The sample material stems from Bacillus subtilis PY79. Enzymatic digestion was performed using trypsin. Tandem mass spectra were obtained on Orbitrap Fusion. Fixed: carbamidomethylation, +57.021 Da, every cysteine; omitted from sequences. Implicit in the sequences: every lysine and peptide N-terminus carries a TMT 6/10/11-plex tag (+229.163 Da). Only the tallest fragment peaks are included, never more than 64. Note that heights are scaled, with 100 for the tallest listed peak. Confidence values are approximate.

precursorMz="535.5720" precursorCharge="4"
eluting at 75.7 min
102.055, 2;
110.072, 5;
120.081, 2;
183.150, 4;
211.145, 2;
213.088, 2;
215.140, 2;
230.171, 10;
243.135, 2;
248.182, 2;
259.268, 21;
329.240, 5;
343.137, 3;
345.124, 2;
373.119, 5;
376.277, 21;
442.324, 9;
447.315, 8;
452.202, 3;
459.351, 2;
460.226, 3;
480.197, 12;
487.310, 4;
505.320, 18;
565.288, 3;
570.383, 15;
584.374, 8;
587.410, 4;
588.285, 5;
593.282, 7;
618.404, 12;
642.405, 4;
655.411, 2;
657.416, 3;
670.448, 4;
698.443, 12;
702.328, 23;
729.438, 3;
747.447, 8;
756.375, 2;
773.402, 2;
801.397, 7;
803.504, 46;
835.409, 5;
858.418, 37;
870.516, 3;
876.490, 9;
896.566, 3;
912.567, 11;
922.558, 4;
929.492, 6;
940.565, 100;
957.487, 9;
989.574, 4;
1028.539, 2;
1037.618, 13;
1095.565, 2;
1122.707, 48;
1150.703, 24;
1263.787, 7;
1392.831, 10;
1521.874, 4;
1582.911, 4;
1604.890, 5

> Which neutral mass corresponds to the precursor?
M = (m/z − 1.00728) × 4 = 2138.259 Da.

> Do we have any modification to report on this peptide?
None to report.

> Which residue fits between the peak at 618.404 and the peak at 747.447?
The gap equals 129.043 and corresponds to glutamate (E), which has a residue mass of 129.043.

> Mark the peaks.
376.277 y1 +K
505.320 y2 +E
618.404 y3 +L
747.447 y4 +E
876.490 y5 +E
989.574 y6 +I
803.504 b3 +TKD
940.565 b4 +H
1037.618 b5 +P
1150.703 b6 +L
1263.787 b7 +I
1392.831 b8 +E
1521.874 b9 +E
487.310 y2-H2O
729.438 y4-H2O
922.558 b4-H2O
912.567 a4
1122.707 a6
183.150 int. PL-CO
211.145 int. PL
215.140 int. IE-CO
243.135 int. IE
102.055 imm(E)
110.072 imm(H)
230.171 whole tag

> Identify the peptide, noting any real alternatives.
TKDHPLIEELEK - confident, 99%

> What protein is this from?
Uncharacterized protein YabN (yabN, P37556), residues 36 to 47.

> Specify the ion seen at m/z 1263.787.
The peak at m/z 1263.787 comes from b7, that is, the first 7 residues (TKDHPLI), charge 1+.

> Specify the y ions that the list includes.
y1, y2, y3, y4, y5 and y6.